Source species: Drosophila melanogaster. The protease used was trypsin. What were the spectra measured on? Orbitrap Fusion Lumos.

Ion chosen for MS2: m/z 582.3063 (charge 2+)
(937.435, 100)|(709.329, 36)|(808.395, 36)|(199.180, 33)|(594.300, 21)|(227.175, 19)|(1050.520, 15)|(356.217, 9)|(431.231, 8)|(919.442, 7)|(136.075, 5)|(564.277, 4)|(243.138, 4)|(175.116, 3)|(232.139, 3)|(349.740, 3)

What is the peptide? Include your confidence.
1. ILEVDYAQGR - 99%

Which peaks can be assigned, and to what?
136.075 (immonium Y), 175.116 (y1), 199.180 (a2), 227.175 (b2), 232.139 (y2), 356.217 (b3), 431.231 (y4), 594.300 (y5), 709.329 (y6), 808.395 (y7), 919.442 (y8-H2O), 937.435 (y8), 1050.520 (y9)

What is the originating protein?
COP9 signalosome complex subunit 7 (CSN7, Q9V4S8), residues 159 to 168.

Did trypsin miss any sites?
Missed cleavages: none.